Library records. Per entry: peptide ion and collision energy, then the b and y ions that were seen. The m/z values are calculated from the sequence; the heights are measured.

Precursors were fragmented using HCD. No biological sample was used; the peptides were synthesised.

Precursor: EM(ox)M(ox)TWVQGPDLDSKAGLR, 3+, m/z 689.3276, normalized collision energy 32
175.119:182 [y1]
277.085:139 [b2]
288.203:23 [y2]
316.198:105 [y6++]
345.224:142 [y3]
373.711:52 [y7++]
416.262:283 [y4]
424.121:40 [b3]
430.253:190 [y8++]
487.767:33 [y9++]
525.168:27 [b4]
536.293:367 [y10++]
544.357:114 [y5]
564.804:1000 [y11++]
628.833:255 [y12++]
631.389:469 [y6]
678.367:383 [y13++]
711.248:31 [b5]
746.416:476 [y7]
771.407:157 [y14++]
810.316:15 [b6]
821.931:89 [y15++]
859.500:230 [y8]
895.449:64 [y16++]
974.527:117 [y9]
1071.579:211 [y10]
1128.601:539 [y11]
1256.659:85 [y12]
1355.728:56 [y13]

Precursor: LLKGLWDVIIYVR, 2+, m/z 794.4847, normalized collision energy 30
175.119:264 [y1]
227.175:148 [b2]
412.292:189 [b4]
437.251:137 [y3]
681.401:1000 [y11++]
762.487:200 [y6]
877.514:316 [y7]
1063.594:678 [y8]
1176.678:125 [y9]
1233.699:912 [y10]
1361.794:130 [y11]

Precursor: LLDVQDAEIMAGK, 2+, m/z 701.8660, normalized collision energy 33
147.113:123 [y1]
204.134:220 [y2]
227.175:584 [b2]
275.171:310 [y3]
342.202:1000 [b3]
406.212:463 [y4]
441.271:66 [b4]
481.734:22 [y9++]
519.296:248 [y5]
531.268:35 [y10++]
645.324:8 [y12++]
648.339:123 [y6]
684.356:19 [b6]
719.376:234 [y7]
755.393:9 [b7]
834.403:465 [y8]
884.436:36 [b8]
962.461:387 [y9]
997.520:8 [b9]
1061.530:194 [y10]
1176.557:526 [y11]
1289.641:42 [y12]

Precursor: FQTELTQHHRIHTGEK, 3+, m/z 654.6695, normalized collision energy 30
147.113:33 [y1]
276.134:267 [b2]
333.177:17 [y3]
377.182:29 [b3]
434.225:66 [y4]
489.267:14 [y8++]
557.797:53 [y9++]
571.283:48 [y5]
621.826:13 [y10++]
672.350:134 [y11++]
728.892:142 [y12++]
793.413:153 [y13++]
843.927:1000 [b14++]
843.937:1000 [y14++]
907.966:61 [y15++]
908.448:92 [b15++]
977.528:47 [y8]
1114.586:29 [y9]

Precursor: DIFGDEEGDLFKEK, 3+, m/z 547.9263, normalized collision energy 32
147.113:211 [y1]
229.118:332 [b2]
276.155:114 [y2]
404.250:120 [y3]
433.208:45 [b4]
483.251:54 [y8++]
551.319:177 [y4]
605.285:114 [y10++]
633.796:592 [y11++]
664.403:135 [y5]
707.330:1000 [y12++]
836.451:367 [y7]
965.494:185 [y8]
1094.536:120 [y9]
1209.563:77 [y10]
1266.585:90 [y11]

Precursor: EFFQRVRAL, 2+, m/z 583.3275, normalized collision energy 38
132.102:399 [y1]
203.139:244 [y2]
277.118:784 [b2]
359.240:368 [y3]
371.738:105 [y6++]
445.272:286 [y7++]
458.309:713 [y4]
482.262:797 [b7++]
517.780:671 [b8++]
518.806:1000 [y8++]
807.415:131 [b6]
889.537:123 [y7]

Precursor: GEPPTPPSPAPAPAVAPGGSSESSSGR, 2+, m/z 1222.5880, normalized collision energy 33
406.204:22 [y4]
493.237:32 [y5]
579.277:22 [b6]
763.362:28 [b8]
841.411:25 [y19++]
931.452:45 [b10]
981.979:1000 [y22++]
1007.439:282 [y11]
1078.476:117 [y12]
1081.030:25 [y24++]
1099.542:21 [b12]
1129.556:856 [y25++]
1177.544:26 [y13]
1345.634:167 [y15]
1416.671:28 [y16]
1513.724:203 [y17]
1681.814:139 [y19]
1865.899:40 [y21]
1962.952:53 [y22]